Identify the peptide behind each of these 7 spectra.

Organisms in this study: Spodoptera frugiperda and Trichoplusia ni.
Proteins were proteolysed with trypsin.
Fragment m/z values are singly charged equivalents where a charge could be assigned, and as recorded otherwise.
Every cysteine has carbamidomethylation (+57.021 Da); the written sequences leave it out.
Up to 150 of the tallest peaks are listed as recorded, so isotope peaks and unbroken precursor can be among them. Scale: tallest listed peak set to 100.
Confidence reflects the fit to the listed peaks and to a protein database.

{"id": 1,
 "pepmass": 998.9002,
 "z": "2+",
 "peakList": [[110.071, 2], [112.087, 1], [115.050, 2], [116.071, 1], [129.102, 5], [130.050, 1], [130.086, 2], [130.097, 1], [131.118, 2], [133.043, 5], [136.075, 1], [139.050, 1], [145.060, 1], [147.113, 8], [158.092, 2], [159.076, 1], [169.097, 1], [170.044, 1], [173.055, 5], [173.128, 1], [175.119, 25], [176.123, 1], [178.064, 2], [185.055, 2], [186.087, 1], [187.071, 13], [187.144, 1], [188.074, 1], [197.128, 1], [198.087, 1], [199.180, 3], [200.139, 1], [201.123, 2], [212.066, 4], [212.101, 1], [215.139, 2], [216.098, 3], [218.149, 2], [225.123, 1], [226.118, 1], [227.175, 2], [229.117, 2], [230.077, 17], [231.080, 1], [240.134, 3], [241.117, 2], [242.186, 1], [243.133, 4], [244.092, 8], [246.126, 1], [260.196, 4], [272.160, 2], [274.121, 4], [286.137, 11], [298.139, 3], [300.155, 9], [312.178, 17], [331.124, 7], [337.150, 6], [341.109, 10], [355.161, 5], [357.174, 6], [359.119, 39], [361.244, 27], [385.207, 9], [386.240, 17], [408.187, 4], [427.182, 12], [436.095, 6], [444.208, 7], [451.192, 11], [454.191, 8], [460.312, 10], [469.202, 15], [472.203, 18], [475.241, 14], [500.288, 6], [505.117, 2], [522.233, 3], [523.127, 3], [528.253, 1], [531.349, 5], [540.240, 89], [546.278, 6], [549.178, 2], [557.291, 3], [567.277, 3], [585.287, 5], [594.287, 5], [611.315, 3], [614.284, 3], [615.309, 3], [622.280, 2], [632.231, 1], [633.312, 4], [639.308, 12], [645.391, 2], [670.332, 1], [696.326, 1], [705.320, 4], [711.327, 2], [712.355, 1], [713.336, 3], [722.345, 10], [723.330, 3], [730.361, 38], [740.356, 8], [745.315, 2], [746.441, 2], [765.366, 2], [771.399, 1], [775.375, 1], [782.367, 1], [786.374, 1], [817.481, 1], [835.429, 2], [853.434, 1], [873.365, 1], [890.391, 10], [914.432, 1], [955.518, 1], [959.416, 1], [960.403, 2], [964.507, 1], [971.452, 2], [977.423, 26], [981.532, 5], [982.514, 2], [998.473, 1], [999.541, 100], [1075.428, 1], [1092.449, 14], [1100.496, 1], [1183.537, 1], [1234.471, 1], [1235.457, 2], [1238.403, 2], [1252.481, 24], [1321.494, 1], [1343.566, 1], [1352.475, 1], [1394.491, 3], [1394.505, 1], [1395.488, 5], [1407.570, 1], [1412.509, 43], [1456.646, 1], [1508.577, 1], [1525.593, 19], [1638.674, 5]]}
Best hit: DGGELLCCDSCPSAYHR (very strong, 99%)
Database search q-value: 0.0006; Measured neutral mass: 1995.786 Da
Matched peaks:
  175.119 y1
  312.178 y2
  475.241 y3
  546.278 y4
  633.312 y5
  730.361 y6
  890.391 y7
  977.423 y8
  1092.449 y9
  1252.481 y10
  1412.509 y11
  1525.593 y12
  1638.674 y13
  173.055 b2
  230.077 b3
  359.119 b4
  472.203 b5
  585.287 b6
  745.315 b7
  158.092 y1-NH3
  712.355 y6-H2O
  713.336 y6-NH3
  873.365 y7-NH3
  959.416 y8-H2O
  960.403 y8-NH3
  1075.428 y9-NH3
  1234.471 y10-H2O
  1235.457 y10-NH3
  1394.491 y11-H2O
  1395.488 y11-NH3
  1508.577 y12-NH3
  212.066 b3-H2O
  341.109 b4-H2O
  454.191 b5-H2O
  567.277 b6-H2O
  145.060 a2
  331.124 a4
  444.208 a5
  557.291 a6
  115.050 internal GG
  159.076 internal SA
  187.071 internal GE
  199.180 internal LL-CO
  215.139 internal EL-CO
  225.123 internal EL-H2O
  227.175 internal LL
  243.133 internal EL
  244.092 internal GGE
  246.126 internal LC-CO
  274.121 internal LC
  300.155 internal GEL
  357.174 internal GGEL
  436.095 internal CCD
  523.127 internal CCDS
  549.178 internal LCCD
  110.071 Imm-H
  112.087 Imm-R-NH3
  133.043 Imm-C(cam)
  136.075 Imm-Y
  176.123 y1 M+1
  188.074 internal GE M+1
  231.080 b3 M+1

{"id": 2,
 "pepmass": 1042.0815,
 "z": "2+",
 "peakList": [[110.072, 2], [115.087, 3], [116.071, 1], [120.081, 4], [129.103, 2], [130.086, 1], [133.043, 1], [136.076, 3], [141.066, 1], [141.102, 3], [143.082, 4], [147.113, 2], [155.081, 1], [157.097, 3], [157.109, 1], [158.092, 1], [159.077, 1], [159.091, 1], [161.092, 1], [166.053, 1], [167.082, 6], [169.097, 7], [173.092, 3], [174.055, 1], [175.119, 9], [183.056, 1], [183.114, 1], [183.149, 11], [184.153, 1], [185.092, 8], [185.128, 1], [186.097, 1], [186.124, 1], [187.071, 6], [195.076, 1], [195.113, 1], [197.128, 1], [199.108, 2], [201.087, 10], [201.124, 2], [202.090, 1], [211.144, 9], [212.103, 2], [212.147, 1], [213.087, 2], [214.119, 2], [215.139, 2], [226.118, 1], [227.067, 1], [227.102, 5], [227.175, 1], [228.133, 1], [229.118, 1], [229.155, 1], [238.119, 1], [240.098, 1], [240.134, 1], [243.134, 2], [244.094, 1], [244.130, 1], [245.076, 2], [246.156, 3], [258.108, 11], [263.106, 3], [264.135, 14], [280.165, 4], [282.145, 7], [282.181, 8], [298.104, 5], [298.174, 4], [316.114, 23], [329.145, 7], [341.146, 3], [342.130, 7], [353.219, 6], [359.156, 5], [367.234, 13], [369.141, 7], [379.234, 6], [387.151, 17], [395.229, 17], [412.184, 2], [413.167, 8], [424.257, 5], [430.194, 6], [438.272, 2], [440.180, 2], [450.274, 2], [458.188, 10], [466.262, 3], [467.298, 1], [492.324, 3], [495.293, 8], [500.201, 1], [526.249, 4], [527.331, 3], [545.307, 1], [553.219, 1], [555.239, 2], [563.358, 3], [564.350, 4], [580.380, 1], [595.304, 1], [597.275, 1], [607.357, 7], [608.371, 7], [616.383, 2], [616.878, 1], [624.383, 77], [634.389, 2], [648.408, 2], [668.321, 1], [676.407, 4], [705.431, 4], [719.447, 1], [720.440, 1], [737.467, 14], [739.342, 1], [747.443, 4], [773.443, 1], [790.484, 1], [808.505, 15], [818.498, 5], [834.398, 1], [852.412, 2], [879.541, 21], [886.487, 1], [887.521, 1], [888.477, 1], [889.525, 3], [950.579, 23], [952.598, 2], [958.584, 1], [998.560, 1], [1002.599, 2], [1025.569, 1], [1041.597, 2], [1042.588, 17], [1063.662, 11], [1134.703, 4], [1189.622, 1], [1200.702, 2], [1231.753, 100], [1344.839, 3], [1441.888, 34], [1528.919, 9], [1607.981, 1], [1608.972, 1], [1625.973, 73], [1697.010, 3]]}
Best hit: AEDAAPSPLPALAAALPPALAR (very strong, 99%)
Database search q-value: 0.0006; Source protein: SFRICE_041171 (SFRICE_041171, A0A2H1W6S9); Protein's organism: Spodoptera frugiperda; Measured neutral mass: 2082.148 Da
Matched peaks:
  175.119 y1
  246.156 y2
  527.331 y5
  624.383 y6
  737.467 y7
  808.505 y8
  879.541 y9
  950.579 y10
  1063.662 y11
  1134.703 y12
  1231.753 y13
  616.383 y13++
  1344.839 y14
  1441.888 y15
  1528.919 y16
  1625.973 y17
  1697.010 y18
  201.087 b2
  316.114 b3
  387.151 b4
  458.188 b5
  555.239 b6
  852.412 b9
  157.109 y1-H2O
  158.092 y1-NH3
  607.357 y6-NH3
  720.440 y7-NH3
  298.104 b3-H2O
  369.141 b4-H2O
  440.180 b5-H2O
  834.398 b9-H2O
  173.092 a2
  359.156 a4
  430.194 a5
  115.087 internal AA-CO
  141.102 internal AP-CO
  143.082 internal AA
  157.097 internal PS-CO
  159.077 internal DA-CO
  167.082 internal PS-H2O
  169.097 internal AP
  183.149 internal PL-CO
  185.092 internal PS
  185.128 internal AL
  187.071 internal DA
  195.113 internal PP
  211.144 internal PL
  214.119 internal AAA
  227.067 internal ED-H2O
  240.134 internal AAP
  245.076 internal ED
  258.108 internal DAA
  264.135 internal PSP-H2O
  280.165 internal SPL-H2O
  282.145 internal PSP
  282.181 internal LPA
  298.174 internal SPL
  353.219 internal PALA
  379.234 internal PLPA
  395.229 internal PSPL
  424.257 internal PALAA
  450.274 internal PPALA
  495.293 internal PALAAA
  563.358 internal PLPALA
  184.153 internal PL-CO M+1
  186.097 internal PS M+1
  202.090 b2 M+1
  212.147 internal PL M+1

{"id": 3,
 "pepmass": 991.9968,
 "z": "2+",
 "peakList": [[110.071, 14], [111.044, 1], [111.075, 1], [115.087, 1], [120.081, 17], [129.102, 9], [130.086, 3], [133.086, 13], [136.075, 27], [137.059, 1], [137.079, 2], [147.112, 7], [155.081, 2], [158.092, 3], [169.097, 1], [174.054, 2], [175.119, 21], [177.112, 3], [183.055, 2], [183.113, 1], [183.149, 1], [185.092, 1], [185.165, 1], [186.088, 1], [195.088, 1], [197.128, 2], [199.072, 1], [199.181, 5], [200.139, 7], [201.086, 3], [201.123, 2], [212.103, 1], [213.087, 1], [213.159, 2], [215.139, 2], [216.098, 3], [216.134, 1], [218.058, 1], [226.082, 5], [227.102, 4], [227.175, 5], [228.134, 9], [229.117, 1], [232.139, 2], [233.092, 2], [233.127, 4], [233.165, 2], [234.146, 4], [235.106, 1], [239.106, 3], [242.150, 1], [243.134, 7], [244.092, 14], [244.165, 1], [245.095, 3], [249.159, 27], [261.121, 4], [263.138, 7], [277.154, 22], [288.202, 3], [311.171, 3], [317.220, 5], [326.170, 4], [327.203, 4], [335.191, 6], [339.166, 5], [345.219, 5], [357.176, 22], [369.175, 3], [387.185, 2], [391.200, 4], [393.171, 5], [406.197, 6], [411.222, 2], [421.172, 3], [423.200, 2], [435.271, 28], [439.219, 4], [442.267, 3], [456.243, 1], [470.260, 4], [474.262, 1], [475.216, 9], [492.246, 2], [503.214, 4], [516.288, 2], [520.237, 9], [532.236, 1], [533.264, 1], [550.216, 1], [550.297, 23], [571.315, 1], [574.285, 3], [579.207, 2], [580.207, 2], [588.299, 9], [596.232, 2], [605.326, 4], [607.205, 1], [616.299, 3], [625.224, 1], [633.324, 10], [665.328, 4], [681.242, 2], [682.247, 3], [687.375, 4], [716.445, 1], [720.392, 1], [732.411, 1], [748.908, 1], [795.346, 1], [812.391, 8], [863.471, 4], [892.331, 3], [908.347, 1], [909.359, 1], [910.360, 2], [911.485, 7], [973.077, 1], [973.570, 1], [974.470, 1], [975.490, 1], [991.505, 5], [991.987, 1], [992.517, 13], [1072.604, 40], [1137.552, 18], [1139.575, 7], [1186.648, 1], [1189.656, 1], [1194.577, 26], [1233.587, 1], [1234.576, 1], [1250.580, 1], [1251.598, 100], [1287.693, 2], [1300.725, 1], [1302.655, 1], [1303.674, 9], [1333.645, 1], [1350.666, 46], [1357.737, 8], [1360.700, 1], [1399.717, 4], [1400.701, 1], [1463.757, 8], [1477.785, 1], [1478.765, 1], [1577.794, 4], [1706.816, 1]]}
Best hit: YLENLVGGPEVFDDFLR (very strong, 99%)
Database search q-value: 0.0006; Source protein: Leukotriene A-4 hydrolase isoform X1 (LOC118266432, A0A9R0EHW0); Protein's organism: Spodoptera frugiperda; Measured neutral mass: 1981.979 Da
Matched peaks:
  175.119 y1
  288.202 y2
  435.271 y3
  550.297 y4
  665.328 y5
  812.391 y6
  1137.552 y9
  1194.577 y10
  1251.598 y11
  1350.666 y12
  1463.757 y13
  1577.794 y14
  277.154 b2
  406.197 b3
  520.237 b4
  633.324 b5
  158.092 y1-NH3
  1233.587 y11-H2O
  1333.645 y12-NH3
  503.214 b4-NH3
  616.299 b5-NH3
  249.159 a2
  492.246 a4
  605.326 a5
  155.081 internal GP
  185.165 internal LV-CO
  200.139 internal NL-CO
  201.123 internal EV-CO
  212.103 internal GGP
  213.159 internal LV
  215.139 internal LE-CO
  216.098 internal EN-CO
  226.082 internal EN-H2O
  227.102 internal PE
  228.134 internal NL
  229.117 internal EV
  243.134 internal LE
  244.092 internal EN
  311.171 internal VGGP
  326.170 internal PEV
  327.203 internal NLV
  339.166 internal LEN-H2O
  357.176 internal LEN
  456.243 internal ENLV
  470.260 internal LENL
  120.081 Imm-F
  136.075 Imm-Y
  137.079 Imm-Y M+1
  245.095 internal EN M+1

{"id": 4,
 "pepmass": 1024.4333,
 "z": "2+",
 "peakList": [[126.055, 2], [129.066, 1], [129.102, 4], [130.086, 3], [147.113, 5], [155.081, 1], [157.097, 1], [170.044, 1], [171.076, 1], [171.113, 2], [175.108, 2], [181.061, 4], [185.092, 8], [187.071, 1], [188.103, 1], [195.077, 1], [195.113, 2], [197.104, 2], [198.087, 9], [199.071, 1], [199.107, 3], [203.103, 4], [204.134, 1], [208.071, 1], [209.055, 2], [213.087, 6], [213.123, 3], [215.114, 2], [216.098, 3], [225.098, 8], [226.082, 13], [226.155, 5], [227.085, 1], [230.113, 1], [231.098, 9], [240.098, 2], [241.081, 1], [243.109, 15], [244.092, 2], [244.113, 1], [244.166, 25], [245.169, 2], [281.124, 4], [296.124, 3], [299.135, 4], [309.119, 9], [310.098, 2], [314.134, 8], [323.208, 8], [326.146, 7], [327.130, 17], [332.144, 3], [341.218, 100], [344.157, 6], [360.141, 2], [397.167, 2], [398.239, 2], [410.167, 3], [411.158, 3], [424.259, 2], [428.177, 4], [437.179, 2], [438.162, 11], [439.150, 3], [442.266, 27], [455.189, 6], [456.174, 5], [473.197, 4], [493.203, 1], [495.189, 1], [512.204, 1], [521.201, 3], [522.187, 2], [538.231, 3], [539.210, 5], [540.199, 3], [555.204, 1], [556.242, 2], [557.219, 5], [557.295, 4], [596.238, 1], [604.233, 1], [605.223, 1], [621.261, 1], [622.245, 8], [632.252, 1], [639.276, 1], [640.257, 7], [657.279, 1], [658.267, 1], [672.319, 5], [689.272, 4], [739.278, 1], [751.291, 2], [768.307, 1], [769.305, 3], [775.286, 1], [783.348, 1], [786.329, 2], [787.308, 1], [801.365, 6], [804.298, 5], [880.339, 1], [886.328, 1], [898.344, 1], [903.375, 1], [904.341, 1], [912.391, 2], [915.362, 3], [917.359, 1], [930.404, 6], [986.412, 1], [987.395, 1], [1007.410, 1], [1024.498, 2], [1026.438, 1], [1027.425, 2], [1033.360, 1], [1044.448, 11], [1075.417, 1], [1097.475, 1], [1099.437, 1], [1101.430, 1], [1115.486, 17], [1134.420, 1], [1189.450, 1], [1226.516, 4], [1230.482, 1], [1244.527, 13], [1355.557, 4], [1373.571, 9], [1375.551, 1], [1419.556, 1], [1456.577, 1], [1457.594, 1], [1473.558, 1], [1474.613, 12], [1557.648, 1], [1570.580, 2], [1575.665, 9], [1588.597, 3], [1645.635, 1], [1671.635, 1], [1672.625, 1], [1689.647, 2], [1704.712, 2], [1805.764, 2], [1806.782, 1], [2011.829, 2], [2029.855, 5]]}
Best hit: QNTETTEEANEEDDTPPK (very strong, 99%)
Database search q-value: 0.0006; Measured neutral mass: 2046.852 Da
Matched peaks:
  147.113 y1
  244.166 y2
  341.218 y3
  442.266 y4
  557.295 y5
  672.319 y6
  801.365 y7
  930.404 y8
  1044.448 y9
  1115.486 y10
  1244.527 y11
  1373.571 y12
  1474.613 y13
  1575.665 y14
  1704.712 y15
  1805.764 y16
  903.375 y16++
  243.109 b2
  344.157 b3
  473.197 b4
  129.102 y1-H2O
  130.086 y1-NH3
  226.155 y2-H2O
  323.208 y3-H2O
  424.259 y4-H2O
  783.348 y7-H2O
  912.391 y8-H2O
  1026.438 y9-H2O
  1027.425 y9-NH3
  1097.475 y10-H2O
  1226.516 y11-H2O
  1355.557 y12-H2O
  1557.648 y14-H2O
  225.098 b2-H2O
  226.082 b2-NH3
  326.146 b3-H2O
  327.130 b3-NH3
  455.189 b4-H2O
  456.174 b4-NH3
  556.242 b5-H2O
  557.219 b5-NH3
  657.279 b6-H2O
  658.267 b6-NH3
  786.329 b7-H2O
  787.308 b7-NH3
  915.362 b8-H2O
  986.412 b9-H2O
  987.395 b9-NH3
  1101.430 b10-NH3
  1230.482 b11-NH3
  1473.558 b13-H2O
  1588.597 b14-H2O
  1689.647 b15-H2O
  215.114 a2
  171.113 internal TP-CO
  175.108 internal TT-CO
  185.092 internal TT-H2O
  188.103 internal NT-CO
  195.113 internal PP
  198.087 internal NT-H2O
  199.107 internal TP
  203.103 internal TT
  213.087 internal TE-H2O
  216.098 internal NT
  231.098 internal TE
  244.092 internal NE
  296.124 internal DTP-H2O
  314.134 internal DTP
  332.144 internal TET
  360.141 internal TEE
  227.085 b2-NH3 M+1
  244.113 b2 M+1
  245.169 y2 M+1
  1806.782 y16 M+1

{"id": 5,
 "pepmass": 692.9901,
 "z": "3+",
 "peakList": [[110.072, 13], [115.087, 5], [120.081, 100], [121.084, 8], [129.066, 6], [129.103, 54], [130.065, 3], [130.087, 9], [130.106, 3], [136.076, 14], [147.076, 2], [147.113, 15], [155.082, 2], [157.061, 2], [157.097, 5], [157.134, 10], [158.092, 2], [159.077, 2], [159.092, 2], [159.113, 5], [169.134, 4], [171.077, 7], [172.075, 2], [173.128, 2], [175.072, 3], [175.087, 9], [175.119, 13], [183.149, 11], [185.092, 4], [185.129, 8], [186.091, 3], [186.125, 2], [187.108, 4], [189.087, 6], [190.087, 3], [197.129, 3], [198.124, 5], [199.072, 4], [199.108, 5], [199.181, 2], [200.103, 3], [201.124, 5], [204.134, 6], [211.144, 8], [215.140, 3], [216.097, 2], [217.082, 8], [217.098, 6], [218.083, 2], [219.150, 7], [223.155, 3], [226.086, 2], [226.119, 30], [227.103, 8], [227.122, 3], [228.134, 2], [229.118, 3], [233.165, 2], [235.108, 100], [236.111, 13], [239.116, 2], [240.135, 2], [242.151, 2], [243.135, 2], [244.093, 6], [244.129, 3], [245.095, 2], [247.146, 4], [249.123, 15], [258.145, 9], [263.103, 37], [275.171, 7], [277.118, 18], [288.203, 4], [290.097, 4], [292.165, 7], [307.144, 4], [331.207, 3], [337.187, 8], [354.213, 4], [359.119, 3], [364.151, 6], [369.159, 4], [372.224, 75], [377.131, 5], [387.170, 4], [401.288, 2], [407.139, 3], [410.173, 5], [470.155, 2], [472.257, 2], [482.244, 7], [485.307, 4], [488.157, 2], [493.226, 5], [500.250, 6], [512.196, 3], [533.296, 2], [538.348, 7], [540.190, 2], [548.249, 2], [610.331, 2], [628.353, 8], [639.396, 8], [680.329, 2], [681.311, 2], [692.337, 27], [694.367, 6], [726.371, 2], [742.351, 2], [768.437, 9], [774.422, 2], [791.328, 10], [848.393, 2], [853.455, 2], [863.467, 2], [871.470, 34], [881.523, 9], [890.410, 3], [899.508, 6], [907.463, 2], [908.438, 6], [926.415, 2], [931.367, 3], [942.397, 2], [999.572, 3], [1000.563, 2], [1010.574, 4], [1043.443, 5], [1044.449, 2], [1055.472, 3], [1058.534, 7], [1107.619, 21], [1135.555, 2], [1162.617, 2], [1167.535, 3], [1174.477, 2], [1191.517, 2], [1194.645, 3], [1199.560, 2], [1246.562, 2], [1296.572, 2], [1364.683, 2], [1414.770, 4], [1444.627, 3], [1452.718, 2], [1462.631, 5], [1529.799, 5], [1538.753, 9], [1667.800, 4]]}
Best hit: DFFESSSDYKPGMTIPQK (very strong, 99%)
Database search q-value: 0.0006; Measured neutral mass: 2075.948 Da
Matched peaks:
  147.113 y1
  275.171 y2
  372.224 y3
  485.307 y4
  774.422 y7
  871.470 y8
  999.572 y9
  1162.617 y10
  1364.683 y12
  726.371 y13++
  1538.753 y14
  1667.800 y15
  263.103 b2
  410.173 b3
  129.103 y1-H2O
  130.087 y1-NH3
  258.145 y2-NH3
  354.213 y3-H2O
  853.455 y8-H2O
  235.108 a2
  147.076 internal SS-CO
  155.082 internal PG
  157.061 internal SS-H2O
  175.072 internal SS
  183.149 internal IP-CO
  189.087 internal ES-CO
  197.129 internal TI-H2O
  198.124 internal PQ-CO
  199.072 internal ES-H2O
  211.144 internal IP
  215.140 internal TI
  217.082 internal ES
  226.119 internal PQ
  249.123 internal FE-CO
  277.118 internal FE
  290.097 internal SSD
  292.165 internal YK
  364.151 internal FES
  377.131 internal SSSD
  387.170 internal PGMT
  500.250 internal PGMTI
  120.081 Imm-F
  136.076 Imm-Y
  121.084 Imm-F M+1
  130.106 y1-H2O M+1
  218.083 internal ES M+1
  227.122 internal PQ M+1
  236.111 a2 M+1

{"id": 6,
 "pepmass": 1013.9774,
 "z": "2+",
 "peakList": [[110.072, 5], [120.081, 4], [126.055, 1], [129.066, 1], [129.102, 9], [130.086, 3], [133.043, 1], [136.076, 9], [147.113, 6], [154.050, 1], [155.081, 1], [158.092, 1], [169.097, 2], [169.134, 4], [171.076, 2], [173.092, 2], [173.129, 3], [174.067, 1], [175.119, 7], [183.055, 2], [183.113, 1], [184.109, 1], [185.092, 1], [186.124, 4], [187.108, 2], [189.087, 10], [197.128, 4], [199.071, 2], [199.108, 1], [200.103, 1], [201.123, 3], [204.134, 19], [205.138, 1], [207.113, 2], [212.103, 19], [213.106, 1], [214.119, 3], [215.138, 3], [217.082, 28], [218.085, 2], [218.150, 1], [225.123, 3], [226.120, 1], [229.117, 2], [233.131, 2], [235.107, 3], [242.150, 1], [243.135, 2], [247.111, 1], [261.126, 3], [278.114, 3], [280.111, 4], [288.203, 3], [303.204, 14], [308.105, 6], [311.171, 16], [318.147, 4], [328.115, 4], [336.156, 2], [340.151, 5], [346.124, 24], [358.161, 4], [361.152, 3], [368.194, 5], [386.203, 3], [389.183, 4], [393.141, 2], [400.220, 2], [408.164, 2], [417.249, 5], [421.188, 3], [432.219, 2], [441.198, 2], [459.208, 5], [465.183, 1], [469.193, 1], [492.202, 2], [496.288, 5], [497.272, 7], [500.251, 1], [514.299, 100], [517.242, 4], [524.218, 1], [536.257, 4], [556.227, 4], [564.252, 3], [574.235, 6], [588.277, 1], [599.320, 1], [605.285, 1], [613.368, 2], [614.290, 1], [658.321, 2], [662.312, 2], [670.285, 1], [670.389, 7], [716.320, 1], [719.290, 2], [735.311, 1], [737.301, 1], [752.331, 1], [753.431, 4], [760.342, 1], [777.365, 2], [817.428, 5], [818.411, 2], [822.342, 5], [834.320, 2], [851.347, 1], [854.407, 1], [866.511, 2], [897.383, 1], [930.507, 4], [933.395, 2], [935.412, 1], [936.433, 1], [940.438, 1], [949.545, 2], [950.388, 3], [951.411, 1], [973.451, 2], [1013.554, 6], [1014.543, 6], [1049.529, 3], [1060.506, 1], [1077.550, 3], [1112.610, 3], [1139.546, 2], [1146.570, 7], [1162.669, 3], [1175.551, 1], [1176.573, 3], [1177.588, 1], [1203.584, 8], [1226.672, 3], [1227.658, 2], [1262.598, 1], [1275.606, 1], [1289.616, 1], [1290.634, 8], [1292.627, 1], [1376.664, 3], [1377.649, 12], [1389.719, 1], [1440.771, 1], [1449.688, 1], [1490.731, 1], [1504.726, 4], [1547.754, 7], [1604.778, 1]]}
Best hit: SEELDYNVM[+15.9949]IM[+15.9949]GVPNVGK (very strong, 99%)
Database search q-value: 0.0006; Measured neutral mass: 2025.940 Da
Matched peaks:
  147.113 y1
  204.134 y2
  303.204 y3
  417.249 y4
  514.299 y5
  613.368 y6
  670.389 y7
  817.428 y8
  930.507 y9
  1077.550 y10
  217.082 b2
  346.124 b3
  459.208 b4
  574.235 b5
  737.301 b6
  851.347 b7
  129.102 y1-H2O
  130.086 y1-NH3
  186.124 y2-H2O
  187.108 y2-NH3
  400.220 y4-NH3
  497.272 y5-NH3
  753.431 y8-CH4SO
  866.511 y9-CH4SO
  1112.610 y11-CH4SO
  1389.719 y13-CH4SO
  199.071 b2-H2O
  328.115 b3-H2O
  441.198 b4-H2O
  556.227 b5-H2O
  719.290 b6-H2O
  834.320 b7-NH3
  189.087 a2
  169.134 internal VP-CO
  184.109 internal PN-CO
  197.128 internal VP
  201.123 internal LD-CO
  212.103 internal PN
  214.119 internal NV
  215.138 internal EL-CO
  225.123 internal EL-H2O
  229.117 internal LD
  233.131 internal M[+15.9949]I-CO
  243.135 internal EL
  247.111 internal VM[+15.9949]
  261.126 internal M[+15.9949]I
  278.114 internal YN
  311.171 internal VPN
  318.147 internal IM[+15.9949]G
  340.151 internal ELD-H2O
  358.161 internal ELD
  361.152 internal NVM[+15.9949]
  368.194 internal GVPN
  393.141 internal DYN
  408.164 internal M[+15.9949]IM[+15.9949]
  465.183 internal M[+15.9949]IM[+15.9949]G
  524.218 internal YNVM[+15.9949]
  136.076 Imm-Y
  205.138 y2 M+1
  213.106 internal PN M+1
  218.085 b2 M+1

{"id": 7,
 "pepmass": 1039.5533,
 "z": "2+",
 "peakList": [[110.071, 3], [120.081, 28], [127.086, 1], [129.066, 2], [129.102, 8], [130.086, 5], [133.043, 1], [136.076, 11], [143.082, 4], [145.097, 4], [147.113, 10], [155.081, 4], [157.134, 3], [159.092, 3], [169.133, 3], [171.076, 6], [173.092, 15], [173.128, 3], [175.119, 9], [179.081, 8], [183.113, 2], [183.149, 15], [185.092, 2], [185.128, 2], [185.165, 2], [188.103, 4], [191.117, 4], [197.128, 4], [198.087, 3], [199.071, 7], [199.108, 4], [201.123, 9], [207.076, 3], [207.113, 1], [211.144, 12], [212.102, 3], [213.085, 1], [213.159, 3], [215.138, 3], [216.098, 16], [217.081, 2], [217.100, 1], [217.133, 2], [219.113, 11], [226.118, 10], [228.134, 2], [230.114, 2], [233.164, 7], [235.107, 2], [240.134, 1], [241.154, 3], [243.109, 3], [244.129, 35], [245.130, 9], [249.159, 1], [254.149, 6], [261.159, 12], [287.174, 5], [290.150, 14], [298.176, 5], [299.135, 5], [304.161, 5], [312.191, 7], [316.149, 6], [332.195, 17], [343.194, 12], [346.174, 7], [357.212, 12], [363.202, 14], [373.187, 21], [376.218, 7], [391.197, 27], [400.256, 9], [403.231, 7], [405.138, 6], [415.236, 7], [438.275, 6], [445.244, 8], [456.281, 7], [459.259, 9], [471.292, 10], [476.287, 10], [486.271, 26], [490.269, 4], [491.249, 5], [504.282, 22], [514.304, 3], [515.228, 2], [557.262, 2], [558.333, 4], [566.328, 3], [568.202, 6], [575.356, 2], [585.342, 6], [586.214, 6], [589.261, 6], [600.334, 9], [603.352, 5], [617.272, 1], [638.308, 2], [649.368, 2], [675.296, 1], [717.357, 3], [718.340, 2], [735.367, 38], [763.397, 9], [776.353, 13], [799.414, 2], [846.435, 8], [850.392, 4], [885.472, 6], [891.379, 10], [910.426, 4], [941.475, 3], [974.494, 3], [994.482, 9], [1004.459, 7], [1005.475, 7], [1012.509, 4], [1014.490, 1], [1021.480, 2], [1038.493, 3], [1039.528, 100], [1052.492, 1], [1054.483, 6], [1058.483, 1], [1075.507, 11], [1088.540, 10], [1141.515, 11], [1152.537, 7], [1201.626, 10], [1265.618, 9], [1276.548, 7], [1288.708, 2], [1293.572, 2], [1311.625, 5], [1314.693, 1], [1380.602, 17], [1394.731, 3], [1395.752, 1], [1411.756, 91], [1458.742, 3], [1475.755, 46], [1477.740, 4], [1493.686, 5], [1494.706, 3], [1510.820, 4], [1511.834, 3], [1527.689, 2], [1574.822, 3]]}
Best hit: TAAFLVPILNQM[+15.9949]YEAGPVK (very strong, 99%)
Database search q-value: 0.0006; Measured neutral mass: 2077.092 Da
Matched peaks:
  147.113 y1
  400.256 y4
  471.292 y5
  600.334 y6
  763.397 y7
  910.426 y8
  1152.537 y10
  1265.618 y11
  1475.755 y13
  1574.822 y14
  173.092 b2
  244.129 b3
  391.197 b4
  504.282 b5
  603.352 b6
  129.102 y1-H2O
  130.086 y1-NH3
  846.435 y8-CH4SO
  974.494 y9-CH4SO
  1088.540 y10-CH4SO
  1201.626 y11-CH4SO
  1411.756 y13-CH4SO
  1510.820 y14-CH4SO
  155.081 b2-H2O
  226.118 b3-H2O
  373.187 b4-H2O
  486.271 b5-H2O
  585.342 b6-H2O
  145.097 a2
  363.202 a4
  476.287 a5
  575.356 a6
  254.149 internal GPV
  290.150 internal AAF
  332.195 internal AFL
  403.231 internal AAFL
  566.328 internal PILNQ
  120.081 Imm-F
  136.076 Imm-Y
  245.130 b3 M+1
  1511.834 y14-CH4SO M+1